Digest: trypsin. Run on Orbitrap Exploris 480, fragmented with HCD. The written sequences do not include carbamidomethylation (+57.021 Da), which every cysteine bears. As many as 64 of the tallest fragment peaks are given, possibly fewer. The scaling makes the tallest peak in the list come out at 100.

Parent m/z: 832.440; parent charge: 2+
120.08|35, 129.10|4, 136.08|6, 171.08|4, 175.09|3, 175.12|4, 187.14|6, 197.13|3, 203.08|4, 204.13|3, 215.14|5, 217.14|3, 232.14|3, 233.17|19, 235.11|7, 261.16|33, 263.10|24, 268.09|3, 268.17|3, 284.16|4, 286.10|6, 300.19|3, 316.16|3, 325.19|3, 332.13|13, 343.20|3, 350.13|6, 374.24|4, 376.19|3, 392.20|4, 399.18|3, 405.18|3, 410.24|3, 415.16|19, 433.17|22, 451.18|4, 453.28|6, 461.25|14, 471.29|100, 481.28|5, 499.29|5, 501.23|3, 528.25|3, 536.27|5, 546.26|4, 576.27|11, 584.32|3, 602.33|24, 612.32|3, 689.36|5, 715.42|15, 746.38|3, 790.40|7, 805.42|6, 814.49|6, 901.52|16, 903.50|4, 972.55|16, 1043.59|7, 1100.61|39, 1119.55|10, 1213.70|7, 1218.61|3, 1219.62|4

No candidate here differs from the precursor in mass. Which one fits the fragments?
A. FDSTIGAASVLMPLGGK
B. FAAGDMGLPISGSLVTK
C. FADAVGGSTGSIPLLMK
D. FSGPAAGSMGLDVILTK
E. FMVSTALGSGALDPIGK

Chosen: A (FDSTIGAASVLMPLGGK).

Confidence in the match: very strong
Peak annotations: [(120.08, "imm(F)"), (129.10, "y1-18"), (187.14, "TI-28 internal"), (197.13, "TI-18 internal"), (204.13, "y2"), (215.14, "TI internal"), (235.11, "a2"), (261.16, "y3"), (263.10, "b2"), (268.17, "PLG internal"), (300.19, "SVL internal"), (325.19, "PLGG internal"), (332.13, "b3-18"), (343.20, "TIGA internal"), (350.13, "b3"), (374.24, "y4"), (433.17, "b4-18"), (451.18, "b4"), (471.29, "y5"), (546.26, "b5-18"), (602.33, "y6"), (715.42, "y7"), (814.49, "y8"), (901.52, "y9"), (972.55, "y10"), (1043.59, "y11"), (1100.61, "y12"), (1213.70, "y13")]